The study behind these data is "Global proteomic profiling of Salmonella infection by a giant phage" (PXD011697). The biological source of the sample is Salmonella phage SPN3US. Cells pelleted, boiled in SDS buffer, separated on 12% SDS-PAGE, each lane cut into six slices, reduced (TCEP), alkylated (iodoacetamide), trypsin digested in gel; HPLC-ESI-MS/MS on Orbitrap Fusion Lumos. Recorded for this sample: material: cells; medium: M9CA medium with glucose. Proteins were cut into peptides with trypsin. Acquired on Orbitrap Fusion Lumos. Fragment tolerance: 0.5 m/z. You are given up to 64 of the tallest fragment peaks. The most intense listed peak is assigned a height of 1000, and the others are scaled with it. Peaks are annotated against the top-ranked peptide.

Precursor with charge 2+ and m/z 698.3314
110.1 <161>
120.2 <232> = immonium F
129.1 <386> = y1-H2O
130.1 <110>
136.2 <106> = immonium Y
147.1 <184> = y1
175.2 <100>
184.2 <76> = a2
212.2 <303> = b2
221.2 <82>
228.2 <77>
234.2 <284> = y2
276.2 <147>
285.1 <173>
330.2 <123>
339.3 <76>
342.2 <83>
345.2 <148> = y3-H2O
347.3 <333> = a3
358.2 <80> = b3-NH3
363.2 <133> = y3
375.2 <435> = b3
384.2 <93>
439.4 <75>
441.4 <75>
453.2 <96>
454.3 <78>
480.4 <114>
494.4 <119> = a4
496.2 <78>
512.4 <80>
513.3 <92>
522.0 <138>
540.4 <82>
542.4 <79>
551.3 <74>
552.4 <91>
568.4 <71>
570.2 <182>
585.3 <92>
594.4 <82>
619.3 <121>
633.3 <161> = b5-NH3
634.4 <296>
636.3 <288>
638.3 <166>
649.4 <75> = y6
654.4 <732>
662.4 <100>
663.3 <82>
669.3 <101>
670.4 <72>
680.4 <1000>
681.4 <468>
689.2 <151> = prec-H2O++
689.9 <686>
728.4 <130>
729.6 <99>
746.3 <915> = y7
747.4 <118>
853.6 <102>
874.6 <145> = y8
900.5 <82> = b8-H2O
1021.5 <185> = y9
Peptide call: [+26.0157]-QGYFKPNGDESK, fairly high, 90%
Mods: an acetaldehyde adduct on the N-terminus
Monoisotopic mass: 1394.6466 Da
Error: +1.1 ppm
Precursor neutral mass: 1394.648 Da